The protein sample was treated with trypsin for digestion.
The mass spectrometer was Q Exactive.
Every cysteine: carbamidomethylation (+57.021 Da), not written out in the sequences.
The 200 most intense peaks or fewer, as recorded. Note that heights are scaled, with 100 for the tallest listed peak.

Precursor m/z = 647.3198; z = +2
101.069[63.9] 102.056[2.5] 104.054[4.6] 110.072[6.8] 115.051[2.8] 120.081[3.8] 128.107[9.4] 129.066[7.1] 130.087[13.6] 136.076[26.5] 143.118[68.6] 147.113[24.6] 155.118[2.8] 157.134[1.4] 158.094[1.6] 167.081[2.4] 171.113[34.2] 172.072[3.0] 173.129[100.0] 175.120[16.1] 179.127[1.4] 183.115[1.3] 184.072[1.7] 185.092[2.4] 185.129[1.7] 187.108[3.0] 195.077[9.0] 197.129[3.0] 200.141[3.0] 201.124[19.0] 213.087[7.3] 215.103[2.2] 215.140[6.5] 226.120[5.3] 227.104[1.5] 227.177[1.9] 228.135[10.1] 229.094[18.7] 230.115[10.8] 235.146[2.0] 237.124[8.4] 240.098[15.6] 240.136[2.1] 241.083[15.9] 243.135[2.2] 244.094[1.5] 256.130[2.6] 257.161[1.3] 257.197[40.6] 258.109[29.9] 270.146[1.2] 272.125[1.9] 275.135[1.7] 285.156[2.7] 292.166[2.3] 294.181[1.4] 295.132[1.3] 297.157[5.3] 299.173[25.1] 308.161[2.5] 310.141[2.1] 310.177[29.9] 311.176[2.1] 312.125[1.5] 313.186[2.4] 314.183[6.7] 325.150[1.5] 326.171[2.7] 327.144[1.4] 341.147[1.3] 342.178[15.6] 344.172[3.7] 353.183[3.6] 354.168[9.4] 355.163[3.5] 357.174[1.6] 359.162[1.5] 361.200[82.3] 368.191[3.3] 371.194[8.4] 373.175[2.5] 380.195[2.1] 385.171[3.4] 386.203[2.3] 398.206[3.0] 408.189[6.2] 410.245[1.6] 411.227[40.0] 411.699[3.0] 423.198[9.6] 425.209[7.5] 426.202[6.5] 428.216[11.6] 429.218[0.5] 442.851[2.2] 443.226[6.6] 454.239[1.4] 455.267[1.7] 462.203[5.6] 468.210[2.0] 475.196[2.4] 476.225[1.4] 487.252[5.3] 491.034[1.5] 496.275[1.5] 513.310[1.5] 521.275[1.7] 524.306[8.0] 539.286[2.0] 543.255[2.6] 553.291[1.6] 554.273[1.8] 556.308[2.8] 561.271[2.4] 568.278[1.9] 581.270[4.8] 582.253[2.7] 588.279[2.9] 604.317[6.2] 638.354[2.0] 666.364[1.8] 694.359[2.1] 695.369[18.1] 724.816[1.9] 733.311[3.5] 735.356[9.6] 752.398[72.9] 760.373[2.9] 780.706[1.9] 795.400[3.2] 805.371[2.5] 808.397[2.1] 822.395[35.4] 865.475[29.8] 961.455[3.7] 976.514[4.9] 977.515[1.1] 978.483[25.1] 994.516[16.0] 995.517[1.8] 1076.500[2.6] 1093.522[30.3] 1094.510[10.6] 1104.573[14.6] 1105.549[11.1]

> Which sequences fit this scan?
TVDGVSMKDWR
Reliability: 0.99

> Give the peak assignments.
104.054	imm M
158.094	y1-NH3+
173.129	a2+
175.120	y1+
183.115	b2-H2O+
201.124	b2+
272.125	int(VDG)
344.172	y2-NH3+
355.163	b4-H2O+
361.200	y2+
368.191	y5++
371.194	int(VDGV)
373.175	b4+
411.699	y6++
454.239	b5-H2O+
462.203	int(SMKD)
476.225	y3+
588.279	y10-NH3++
604.317	y4+
735.356	y5+
805.371	y6-NH3+
822.395	y6+
961.455	y8-NH3+
978.483	y8+
1076.500	y9-NH3+
1093.522	y9+

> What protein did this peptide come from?
Glyceraldehyde-3-phosphate dehydrogenase (HMPREF9195_01187, A0AA87NQA6, Treponema medium), residues 199 to 209.

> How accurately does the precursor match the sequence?
The expected m/z is 647.3164, making the error +5.2 ppm.